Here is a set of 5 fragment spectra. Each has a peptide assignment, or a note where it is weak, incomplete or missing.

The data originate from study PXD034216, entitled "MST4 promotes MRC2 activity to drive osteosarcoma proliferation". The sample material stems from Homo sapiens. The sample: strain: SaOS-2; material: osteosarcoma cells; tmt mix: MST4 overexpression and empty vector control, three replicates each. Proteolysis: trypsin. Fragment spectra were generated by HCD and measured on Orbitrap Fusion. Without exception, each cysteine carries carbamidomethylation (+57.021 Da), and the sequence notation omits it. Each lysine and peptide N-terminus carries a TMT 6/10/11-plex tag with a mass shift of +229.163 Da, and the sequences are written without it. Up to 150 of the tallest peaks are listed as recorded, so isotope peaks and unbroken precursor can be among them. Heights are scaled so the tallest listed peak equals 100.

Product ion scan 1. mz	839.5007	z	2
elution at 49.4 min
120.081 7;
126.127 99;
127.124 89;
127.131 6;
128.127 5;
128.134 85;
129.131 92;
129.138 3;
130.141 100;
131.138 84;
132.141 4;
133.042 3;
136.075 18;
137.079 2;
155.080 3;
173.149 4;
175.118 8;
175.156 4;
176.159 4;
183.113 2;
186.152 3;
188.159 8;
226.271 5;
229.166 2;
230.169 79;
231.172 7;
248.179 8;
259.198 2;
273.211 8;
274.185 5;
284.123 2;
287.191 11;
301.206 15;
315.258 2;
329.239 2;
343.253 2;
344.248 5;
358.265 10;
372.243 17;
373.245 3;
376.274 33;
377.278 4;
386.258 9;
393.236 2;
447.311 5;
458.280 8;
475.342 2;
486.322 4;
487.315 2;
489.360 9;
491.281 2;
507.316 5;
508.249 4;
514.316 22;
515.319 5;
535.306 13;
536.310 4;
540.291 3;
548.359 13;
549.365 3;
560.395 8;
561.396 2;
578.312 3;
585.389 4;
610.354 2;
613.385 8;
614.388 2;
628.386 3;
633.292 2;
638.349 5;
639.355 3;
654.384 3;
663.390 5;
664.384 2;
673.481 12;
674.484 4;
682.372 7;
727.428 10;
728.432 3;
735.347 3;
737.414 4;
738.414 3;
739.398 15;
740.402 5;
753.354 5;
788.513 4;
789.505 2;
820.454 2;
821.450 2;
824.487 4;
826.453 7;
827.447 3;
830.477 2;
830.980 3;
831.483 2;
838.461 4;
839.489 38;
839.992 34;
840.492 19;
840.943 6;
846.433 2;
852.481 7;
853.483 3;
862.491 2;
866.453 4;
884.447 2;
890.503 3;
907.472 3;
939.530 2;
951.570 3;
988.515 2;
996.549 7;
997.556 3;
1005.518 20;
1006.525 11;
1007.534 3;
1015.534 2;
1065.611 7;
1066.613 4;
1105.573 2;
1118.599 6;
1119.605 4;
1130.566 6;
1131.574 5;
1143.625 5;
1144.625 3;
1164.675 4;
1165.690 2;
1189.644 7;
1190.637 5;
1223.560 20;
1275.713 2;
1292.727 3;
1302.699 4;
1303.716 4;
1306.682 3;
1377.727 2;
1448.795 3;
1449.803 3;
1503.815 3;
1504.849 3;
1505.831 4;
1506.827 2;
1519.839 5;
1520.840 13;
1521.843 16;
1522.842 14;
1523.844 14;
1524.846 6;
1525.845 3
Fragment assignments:
130.141  reporter
126.127  reporter
129.131  reporter
127.124  reporter
128.134  reporter
131.138  reporter
230.169  whole tag
376.274  y1
514.316  b3
1005.518  b7
136.075  imm Y
673.481  y4
287.191  b1
1006.525  b7 isotope
727.428  b5
358.265  a2
386.258  b2
489.360  y2
613.385  b4
560.395  y3
1189.644  b9
1065.611  y7
231.172  whole tag isotope
1118.599  b8
127.131  reporter
128.127  reporter
515.319  b3 isotope
585.389  a4
1119.605  b8 isotope
377.278  y1 isotope
788.513  y5
486.322  a3
674.484  y4 isotope
1164.675  y8
1066.613  y7 isotope
132.141  reporter isotope
129.138  reporter
830.980  p-NH3++
951.570  y6
1007.534  b7 2nd isotope
1292.727  y9
728.432  b5 isotope
831.483  p-NH3++ isotope
137.079  imm Y isotope
614.388  b4 isotope
1275.713  y9-NH3
259.198  a1
561.396  y3 isotope
First choice: GVQVNYDLALK
P(correct): 0.99

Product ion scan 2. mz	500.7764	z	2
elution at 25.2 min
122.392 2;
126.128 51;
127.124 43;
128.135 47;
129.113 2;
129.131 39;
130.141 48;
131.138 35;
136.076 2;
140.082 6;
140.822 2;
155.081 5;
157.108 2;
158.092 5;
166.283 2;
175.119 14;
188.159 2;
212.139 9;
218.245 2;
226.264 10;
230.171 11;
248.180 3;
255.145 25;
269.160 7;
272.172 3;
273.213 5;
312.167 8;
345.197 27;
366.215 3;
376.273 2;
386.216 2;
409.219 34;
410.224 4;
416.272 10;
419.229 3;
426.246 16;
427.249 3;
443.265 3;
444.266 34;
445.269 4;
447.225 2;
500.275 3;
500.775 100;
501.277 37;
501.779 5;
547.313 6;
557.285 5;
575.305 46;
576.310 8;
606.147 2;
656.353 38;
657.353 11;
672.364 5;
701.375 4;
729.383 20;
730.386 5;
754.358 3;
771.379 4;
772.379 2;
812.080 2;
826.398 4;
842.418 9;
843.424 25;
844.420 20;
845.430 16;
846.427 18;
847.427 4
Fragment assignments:
500.775  p++
126.128  reporter
130.141  reporter
128.135  reporter
575.305  b3
127.124  reporter
129.131  reporter
656.353  y6
501.277  p++ isotope
131.138  reporter
409.219  y4-NH3
444.266  b2
345.197  b1
255.145  y2-NH3
729.383  b5
426.246  y4
175.119  y1
657.353  y6 isotope
230.171  whole tag
416.272  a2
576.310  b3 isotope
312.167  y3-NH3
547.313  a3
557.285  y5
730.386  b5 isotope
672.364  b4
158.092  y1-NH3
501.779  p++ 2nd isotope
155.081  int PG
410.224  y4-NH3 isotope
445.269  b2 isotope
427.249  y4 isotope
272.172  y2
129.113  imm R
157.108  y1-H2O
First choice: DVMPGPR
P(correct): 0.99

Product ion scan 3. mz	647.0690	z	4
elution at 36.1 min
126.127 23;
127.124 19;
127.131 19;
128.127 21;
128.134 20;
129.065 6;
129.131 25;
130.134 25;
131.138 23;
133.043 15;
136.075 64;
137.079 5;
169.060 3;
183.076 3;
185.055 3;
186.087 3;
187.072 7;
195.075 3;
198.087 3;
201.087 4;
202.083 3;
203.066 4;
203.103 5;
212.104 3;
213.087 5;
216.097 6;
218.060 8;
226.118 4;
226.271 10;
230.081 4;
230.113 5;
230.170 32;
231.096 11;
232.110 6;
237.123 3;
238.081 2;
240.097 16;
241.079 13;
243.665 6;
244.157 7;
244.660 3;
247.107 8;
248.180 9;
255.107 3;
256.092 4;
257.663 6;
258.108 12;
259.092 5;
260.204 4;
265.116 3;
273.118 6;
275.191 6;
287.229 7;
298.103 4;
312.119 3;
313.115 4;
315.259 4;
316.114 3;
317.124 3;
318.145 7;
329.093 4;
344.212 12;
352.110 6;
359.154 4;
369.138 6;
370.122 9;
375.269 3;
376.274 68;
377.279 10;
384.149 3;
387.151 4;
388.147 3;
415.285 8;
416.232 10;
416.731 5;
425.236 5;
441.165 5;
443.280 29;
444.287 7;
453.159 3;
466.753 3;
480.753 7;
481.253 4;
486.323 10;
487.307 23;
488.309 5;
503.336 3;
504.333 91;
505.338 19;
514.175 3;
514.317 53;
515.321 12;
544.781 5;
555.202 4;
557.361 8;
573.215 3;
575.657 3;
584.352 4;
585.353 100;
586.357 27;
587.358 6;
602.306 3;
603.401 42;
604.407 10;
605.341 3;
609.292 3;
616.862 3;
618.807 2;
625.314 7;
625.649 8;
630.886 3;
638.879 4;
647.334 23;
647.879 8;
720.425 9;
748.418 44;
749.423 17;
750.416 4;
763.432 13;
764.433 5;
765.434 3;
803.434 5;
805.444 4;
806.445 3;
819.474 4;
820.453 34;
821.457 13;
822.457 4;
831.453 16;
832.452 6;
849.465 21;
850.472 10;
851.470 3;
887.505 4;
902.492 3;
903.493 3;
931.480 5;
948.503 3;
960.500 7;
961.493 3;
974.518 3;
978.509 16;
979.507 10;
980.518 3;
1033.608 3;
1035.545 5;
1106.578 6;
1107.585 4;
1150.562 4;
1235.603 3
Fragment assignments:
585.353  b4
504.333  y2
376.274  y1
136.075  imm Y
514.317  b3
748.418  b5
603.401  y3
820.453  y5
230.170  whole tag
443.280  b2
586.357  b4 isotope
129.131  reporter
130.134  reporter
487.307  y2-NH3
126.127  reporter
131.138  reporter
849.465  b6
128.127  reporter
128.134  reporter
505.338  y2 isotope
127.131  reporter
127.124  reporter
749.423  b5 isotope
240.097  int EQ-H2O
978.509  b7
831.453  b6-H2O
133.043  imm C(cam)
763.432  y4
821.457  y5 isotope
241.079  int EE-H2O
258.108  int EQ
344.212  b1
515.321  b3 isotope
231.096  int TE
486.323  a3
377.279  y1 isotope
979.507  b7 isotope
850.472  b6 isotope
604.407  y3 isotope
720.425  a5
247.107  int YT-H2O
218.060  int GC
415.285  a2
557.361  a4
444.287  b2 isotope
244.157  y2-NH3++
960.500  b7-H2O
187.072  int AD
369.138  int EQE-H2O
273.118  int SQG
216.097  int SQ
832.452  b6-H2O isotope
587.358  b4 2nd isotope
137.079  imm Y isotope
203.103  int TE-CO
213.087  int TE-H2O
931.480  y6-NH3
1035.545  y7
259.092  int EE
230.113  int EQ-CO
803.434  y5-NH3
488.309  y2-NH3 isotope
764.433  y4 isotope
359.154  int TEQ
387.151  int EQE
298.103  int EAD-H2O
822.457  y5 2nd isotope
201.087  int EA
203.066  int DS
1150.562  y8
851.470  b6 2nd isotope
980.518  b7 2nd isotope
388.147  int DSQG
948.503  y6
316.114  int EAD
244.660  y2-NH3++ isotope
1235.603  b9
317.124  int GCV
765.434  y4 2nd isotope
237.123  int YT-CO
198.087  int SQ-H2O
186.087  int QG
183.076  int EA-H2O
255.107  int SQG-H2O
185.055  int DS-H2O
265.116  int YT
602.306  y9-H2O++
First choice: NVAAYTEQEEADSQGCVQK
P(correct): 0.99

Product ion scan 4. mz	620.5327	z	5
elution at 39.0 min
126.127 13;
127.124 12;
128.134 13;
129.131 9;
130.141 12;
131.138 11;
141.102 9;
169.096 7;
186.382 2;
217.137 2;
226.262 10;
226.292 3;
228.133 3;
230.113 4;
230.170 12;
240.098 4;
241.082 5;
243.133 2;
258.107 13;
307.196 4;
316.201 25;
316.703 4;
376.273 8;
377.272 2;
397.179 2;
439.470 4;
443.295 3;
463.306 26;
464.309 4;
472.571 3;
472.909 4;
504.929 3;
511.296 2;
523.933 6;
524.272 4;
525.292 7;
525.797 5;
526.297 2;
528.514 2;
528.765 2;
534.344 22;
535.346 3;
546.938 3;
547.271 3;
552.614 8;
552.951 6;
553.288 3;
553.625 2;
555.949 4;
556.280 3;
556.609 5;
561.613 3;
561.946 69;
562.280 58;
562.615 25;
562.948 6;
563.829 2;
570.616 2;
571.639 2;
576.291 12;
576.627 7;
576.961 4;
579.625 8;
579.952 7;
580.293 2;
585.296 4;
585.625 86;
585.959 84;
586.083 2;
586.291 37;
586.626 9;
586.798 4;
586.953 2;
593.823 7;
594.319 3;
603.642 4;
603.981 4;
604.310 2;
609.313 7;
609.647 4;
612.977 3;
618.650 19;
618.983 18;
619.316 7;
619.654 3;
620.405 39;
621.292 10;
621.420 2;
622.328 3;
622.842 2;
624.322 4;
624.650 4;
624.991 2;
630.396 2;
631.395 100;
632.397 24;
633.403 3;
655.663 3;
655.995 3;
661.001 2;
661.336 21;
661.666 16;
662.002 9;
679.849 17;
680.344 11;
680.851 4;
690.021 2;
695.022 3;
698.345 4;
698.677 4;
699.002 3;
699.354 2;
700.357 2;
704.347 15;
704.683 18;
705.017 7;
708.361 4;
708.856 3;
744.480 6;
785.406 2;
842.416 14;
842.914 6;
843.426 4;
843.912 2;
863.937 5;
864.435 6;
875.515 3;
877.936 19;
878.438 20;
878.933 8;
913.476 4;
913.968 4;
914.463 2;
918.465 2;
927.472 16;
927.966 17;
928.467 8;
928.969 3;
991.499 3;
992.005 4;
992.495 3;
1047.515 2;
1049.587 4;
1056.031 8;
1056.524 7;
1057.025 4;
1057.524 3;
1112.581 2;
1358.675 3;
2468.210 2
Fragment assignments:
631.395  y4
585.625  b16+++
585.959  b16+++ isotope
561.946  b15+++
562.280  b15+++ isotope
586.291  b16+++ 2nd isotope
463.306  y2
316.201  y4++
562.615  b15+++ 2nd isotope
632.397  y4 isotope
534.344  y3
661.336  b18+++
878.438  b16++ isotope
618.650  b17+++
877.936  b16++
704.683  b19+++ isotope
618.983  b17+++ isotope
679.849  b11++
927.966  b17++ isotope
661.666  b18+++ isotope
927.472  b17++
704.347  b19+++
842.416  b15++
258.107  int QE
128.134  reporter
126.127  reporter
130.141  reporter
230.170  whole tag
127.124  reporter
131.138  reporter
141.102  int PA-CO
129.131  reporter
662.002  b18+++ 2nd isotope
586.626  b16+++ 3rd isotope
928.467  b17++ 2nd isotope
1056.031  b19++
878.933  b16++ 2nd isotope
376.273  y1
169.096  int PA
593.823  b9++
619.316  b17+++ 2nd isotope
525.292  b8++
705.017  b19+++ 2nd isotope
1056.524  b19++ isotope
842.914  b15++ isotope
744.480  y5
562.948  b15+++ 3rd isotope
523.933  b14+++
525.797  b8++ isotope
464.309  y2 isotope
992.005  b18++ isotope
316.703  y4++ isotope
230.113  int QE-CO
240.098  int QE-H2O
472.909  b12+++ isotope
708.361  b12++
307.196  y4-H2O++
1057.025  b19++ 2nd isotope
1049.587  b8
633.403  y4 2nd isotope
991.499  b18++
619.654  b17+++ 3rd isotope
472.571  b12+++
228.133  int VQ
1358.675  b11
928.969  b17++ 3rd isotope
535.346  y3 isotope
443.295  b2
504.929  b13+++
875.515  y6
622.328  b10++
1057.524  b19++ 3rd isotope
2468.210  b22
1047.515  b19-NH3++
1112.581  b20++
526.297  b8++ 2nd isotope
785.406  b14++
918.465  b17-H2O++
243.133  int EI
First choice: GRPAPGFHHGDGPGNAVQEIMIPASK
P(correct): 0.99

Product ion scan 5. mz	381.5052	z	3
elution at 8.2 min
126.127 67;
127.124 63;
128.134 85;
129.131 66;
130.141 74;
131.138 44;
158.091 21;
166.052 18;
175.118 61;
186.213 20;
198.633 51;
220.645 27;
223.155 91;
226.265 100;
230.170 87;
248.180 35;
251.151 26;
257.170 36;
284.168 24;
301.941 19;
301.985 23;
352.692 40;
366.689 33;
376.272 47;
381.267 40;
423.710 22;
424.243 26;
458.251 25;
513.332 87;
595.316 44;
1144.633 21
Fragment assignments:
230.170  whole tag
128.134  reporter
130.141  reporter
126.127  reporter
129.131  reporter
127.124  reporter
131.138  reporter
595.316  b3
366.689  b4++
458.251  b2
423.710  b5++
166.052  y1
First choice: NNHHNMM[Oxidation]
P(correct): 0.80
Also possible: NNHHNM[Oxidation]M, 0.10
Localization is not certain.